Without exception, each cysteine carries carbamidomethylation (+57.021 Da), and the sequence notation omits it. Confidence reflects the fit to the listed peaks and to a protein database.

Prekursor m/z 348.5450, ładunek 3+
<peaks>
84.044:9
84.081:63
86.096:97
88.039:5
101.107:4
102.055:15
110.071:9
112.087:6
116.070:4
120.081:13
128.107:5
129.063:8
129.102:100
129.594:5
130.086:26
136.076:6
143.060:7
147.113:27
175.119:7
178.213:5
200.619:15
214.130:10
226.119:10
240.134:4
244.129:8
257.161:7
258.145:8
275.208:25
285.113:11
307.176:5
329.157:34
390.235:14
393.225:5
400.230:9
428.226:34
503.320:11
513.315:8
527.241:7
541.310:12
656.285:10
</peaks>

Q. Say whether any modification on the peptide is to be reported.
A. Yes, the following: deamidation on N3.

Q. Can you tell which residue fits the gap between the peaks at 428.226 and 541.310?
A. Gap: 113.084 | Match: leucine or isoleucine (L/I) | Residue mass: 113.084

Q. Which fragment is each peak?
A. y1 +K 147.11 | y2 +K 275.21 | y3 +D 390.24 | y4 +I 503.32 | b2 +GR 214.13 | b3 +N(+0.98) 329.16 | b4 +V 428.23 | b5 +L 541.31 | y1-H2O 129.10 | y1-NH3 130.09 | y2-NH3++ 129.59 | a4 400.23 | a5 513.32 | int. DK 244.13 | imm(K-NH3) 84.08 | imm(L/I) 86.10 | imm(D) 88.04 | imm(K) 101.11 | imm(R-NH3) 112.09

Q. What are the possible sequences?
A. GRN(+0.98)VLIDKK [near certain, 99%]

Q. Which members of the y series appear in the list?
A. y1, y2, y3 and y4.

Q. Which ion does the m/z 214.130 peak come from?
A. m/z 214.130: b2, the first 2 residues (GR), charge 1+.

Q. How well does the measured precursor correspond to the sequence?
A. Compared with the calculated m/z (348.5451), the error amounts to -0.3 ppm.